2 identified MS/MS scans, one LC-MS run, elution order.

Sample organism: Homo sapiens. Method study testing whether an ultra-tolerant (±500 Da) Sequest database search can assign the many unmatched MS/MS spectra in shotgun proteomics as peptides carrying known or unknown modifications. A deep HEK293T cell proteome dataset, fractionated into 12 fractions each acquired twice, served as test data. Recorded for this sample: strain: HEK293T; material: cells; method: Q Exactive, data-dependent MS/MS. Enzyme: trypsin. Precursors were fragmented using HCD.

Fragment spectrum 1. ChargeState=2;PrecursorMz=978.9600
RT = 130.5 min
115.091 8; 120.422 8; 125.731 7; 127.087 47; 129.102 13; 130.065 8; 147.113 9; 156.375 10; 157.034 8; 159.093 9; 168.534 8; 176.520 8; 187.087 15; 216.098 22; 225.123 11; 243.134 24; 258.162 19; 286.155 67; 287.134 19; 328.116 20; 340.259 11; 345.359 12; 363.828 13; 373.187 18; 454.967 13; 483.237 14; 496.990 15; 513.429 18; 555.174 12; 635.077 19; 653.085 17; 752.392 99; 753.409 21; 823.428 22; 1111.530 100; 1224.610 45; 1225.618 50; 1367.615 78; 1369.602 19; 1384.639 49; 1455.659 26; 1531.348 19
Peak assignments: y1 at 147.113 | y6 at 752.392 | y7 at 823.428 | y10 at 1111.530 | y11 at 1224.610 | y12 at 1384.639 | y13 at 1455.659 | b2 at 286.155 | b3 at 373.187 | y1-H2O at 129.102 | y12-NH3 at 1367.615 | b4-H2O at 483.237 | a2 at 258.162 | int SQ at 216.098 | int LE-H2O at 225.123 | int LE at 243.134 | int SQA at 287.134 | immonium W at 159.093 | y11 M+1 at 1225.618
ID: VWSQAC(+57.02)LGAC(+57.02)APHLEEK selected as M+1
Match probability: 90%
Runners-up: -

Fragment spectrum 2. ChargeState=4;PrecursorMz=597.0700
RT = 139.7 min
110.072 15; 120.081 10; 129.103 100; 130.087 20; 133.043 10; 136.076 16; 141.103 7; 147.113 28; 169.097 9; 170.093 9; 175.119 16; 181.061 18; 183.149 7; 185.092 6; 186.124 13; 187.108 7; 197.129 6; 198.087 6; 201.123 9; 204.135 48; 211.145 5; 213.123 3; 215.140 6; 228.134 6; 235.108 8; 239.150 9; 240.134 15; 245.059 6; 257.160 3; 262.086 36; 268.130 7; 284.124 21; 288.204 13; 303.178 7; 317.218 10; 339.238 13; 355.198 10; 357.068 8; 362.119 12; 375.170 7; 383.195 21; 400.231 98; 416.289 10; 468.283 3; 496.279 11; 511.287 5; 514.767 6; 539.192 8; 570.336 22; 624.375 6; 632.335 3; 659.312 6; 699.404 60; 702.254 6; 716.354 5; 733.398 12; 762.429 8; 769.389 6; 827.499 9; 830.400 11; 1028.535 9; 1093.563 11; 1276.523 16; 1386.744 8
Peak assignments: y1 at 147.113 | y2 at 204.135 | y3 at 317.218 | y4 at 416.289 | y7 at 699.404 | y8 at 827.499 | b8 at 1028.535 | b8²⁺ at 514.767 | y1-H2O at 129.103 | y1-NH3 at 130.087 | y2-H2O at 186.124 | y2-NH3 at 187.108 | int PAD at 284.124 | int PADV at 383.195 | int PADVI at 496.279 | immonium C(cam) at 133.043
ID: RRMENIIDQC(+57.02)LQKPADVIGK selected as M+1
Match probability: 90%
Runners-up: -